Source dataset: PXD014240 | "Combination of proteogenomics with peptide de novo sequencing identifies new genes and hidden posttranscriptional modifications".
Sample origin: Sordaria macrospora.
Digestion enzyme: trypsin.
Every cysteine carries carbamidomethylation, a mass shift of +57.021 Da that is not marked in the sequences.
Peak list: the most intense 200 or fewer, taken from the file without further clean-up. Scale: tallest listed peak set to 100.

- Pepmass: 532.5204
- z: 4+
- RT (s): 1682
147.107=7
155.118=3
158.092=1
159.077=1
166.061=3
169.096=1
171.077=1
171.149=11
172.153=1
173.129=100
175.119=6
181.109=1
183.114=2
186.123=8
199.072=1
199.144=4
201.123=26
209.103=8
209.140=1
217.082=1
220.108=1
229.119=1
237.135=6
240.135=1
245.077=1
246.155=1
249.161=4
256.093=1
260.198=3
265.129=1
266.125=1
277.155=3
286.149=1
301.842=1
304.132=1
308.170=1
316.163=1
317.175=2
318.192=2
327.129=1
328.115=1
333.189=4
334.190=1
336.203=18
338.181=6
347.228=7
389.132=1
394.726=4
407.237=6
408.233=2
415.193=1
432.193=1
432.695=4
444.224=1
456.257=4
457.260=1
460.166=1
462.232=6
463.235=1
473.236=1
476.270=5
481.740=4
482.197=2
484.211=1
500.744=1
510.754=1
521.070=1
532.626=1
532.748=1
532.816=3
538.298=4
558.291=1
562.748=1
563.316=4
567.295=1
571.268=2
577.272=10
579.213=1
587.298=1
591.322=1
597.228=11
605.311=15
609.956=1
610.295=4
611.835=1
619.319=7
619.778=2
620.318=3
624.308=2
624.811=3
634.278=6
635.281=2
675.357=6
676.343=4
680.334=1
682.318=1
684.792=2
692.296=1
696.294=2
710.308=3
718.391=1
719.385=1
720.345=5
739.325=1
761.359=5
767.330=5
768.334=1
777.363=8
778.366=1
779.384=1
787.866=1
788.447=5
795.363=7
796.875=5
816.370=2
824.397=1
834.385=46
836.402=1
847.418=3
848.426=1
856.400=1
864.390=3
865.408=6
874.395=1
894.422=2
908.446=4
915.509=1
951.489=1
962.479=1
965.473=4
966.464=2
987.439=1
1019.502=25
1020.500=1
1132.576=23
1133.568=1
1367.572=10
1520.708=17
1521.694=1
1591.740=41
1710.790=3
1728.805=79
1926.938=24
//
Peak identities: y2 = 260.20, y3 = 347.23, y4 = 476.27, y5 = 605.31, y6 = 720.35, y7 = 777.36, y8 = 834.39, y9 = 962.48, y9^2+ = 481.74, y10 = 1019.50, y11 = 1132.58, y12^2+ = 624.31, y15 = 1520.71, y16 = 1591.74, y17 = 1728.81, y18^3+ = 609.96, y19 = 1926.94, b2 = 201.12, y5-H2O = 587.30, y8-H2O = 816.37, y9-NH3^2+ = 473.24, y11-NH3^2+ = 558.29, y16-NH3^2+ = 787.87, y17-H2O = 1710.79, y17-NH3^2+ = 856.40, b2-H2O = 183.11, a2 = 173.13, GT internal = 159.08, VV-CO internal = 171.15, HA-CO internal = 181.11, GK internal = 186.12, TD-H2O internal = 199.07, VV internal = 199.14, HA internal = 209.10, VH-CO internal = 209.14, TD internal = 217.08, DL internal = 229.12, VH internal = 237.14, N[Deamidated]E internal = 245.08, HAG internal = 266.13, VHA internal = 308.17, VVH internal = 336.20, GTDD internal = 389.13, VVHA internal = 407.24, VV-CO internal M+1 = 172.15, y7 M+1 = 778.37, y10 M+1 = 1020.50
Leading candidate: TVVVHAGTDDLGKGGN[Deamidated]EESLK (99%)
Formula: C89H147N25O35 | Calculated monoisotopic mass: 2126.0491 Da | Intensity explained: 68% | Bond coverage: 16 of 20 | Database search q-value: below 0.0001 | Protein match: Superoxide dismutase [Cu-Zn] (SMACR_05035, A0A8S9A5J0) | Organism: Sordaria macrospora | Observed mass: 2126.052 Da | Residues whose order the peaks leave open: T1-V2, G7-D9, L20-K21